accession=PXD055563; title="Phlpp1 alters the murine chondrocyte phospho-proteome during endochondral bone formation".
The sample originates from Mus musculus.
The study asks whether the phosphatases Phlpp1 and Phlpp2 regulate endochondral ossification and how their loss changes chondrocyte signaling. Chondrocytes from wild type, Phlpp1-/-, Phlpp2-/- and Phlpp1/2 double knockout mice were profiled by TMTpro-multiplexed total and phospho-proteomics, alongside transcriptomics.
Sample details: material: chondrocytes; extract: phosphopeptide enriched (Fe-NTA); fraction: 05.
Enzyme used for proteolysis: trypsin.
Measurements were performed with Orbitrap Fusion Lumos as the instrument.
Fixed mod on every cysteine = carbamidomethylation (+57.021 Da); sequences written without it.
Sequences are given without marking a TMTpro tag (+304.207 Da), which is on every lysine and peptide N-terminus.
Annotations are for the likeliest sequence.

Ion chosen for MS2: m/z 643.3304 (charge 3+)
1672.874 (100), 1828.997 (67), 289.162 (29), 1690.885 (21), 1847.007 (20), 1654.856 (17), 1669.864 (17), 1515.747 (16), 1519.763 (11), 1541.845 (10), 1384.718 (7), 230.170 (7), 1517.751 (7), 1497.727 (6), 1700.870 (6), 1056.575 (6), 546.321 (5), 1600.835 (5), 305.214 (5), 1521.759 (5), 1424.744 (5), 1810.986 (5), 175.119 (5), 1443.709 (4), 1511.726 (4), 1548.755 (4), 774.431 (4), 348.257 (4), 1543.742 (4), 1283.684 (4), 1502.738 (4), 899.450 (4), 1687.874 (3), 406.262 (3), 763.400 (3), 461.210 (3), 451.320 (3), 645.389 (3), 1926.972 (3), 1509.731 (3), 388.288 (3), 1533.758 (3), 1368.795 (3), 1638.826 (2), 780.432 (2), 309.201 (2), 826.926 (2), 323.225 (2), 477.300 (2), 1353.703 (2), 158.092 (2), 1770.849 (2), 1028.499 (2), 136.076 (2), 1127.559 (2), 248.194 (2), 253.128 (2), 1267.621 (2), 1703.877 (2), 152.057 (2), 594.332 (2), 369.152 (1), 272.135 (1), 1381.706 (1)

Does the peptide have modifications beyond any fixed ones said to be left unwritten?
Yes, the peptide bears phosphorylation on S3.

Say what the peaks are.
175.119 y(1); 289.162 y(3); 461.210 y(5); 1056.575 y(7); 406.262 b(1); 477.300 b(2); 158.092 y(1)-NH3; 272.135 y(3)-NH3; 1353.703 y(10)-H3PO4; 1424.744 y(11)-H3PO4; 546.321 b(3)-H3PO4; 645.389 b(4)-H3PO4; 774.431 b(5)-H3PO4; 1541.845 b(9)-H3PO4; 136.076 imm. Y; 305.214 intact tag

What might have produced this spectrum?
TAS(+79.97)VEYKGDGGR (confidence 99%)

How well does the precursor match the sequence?
Taking 643.3305 as the calculated m/z, the error equals -0.2 ppm.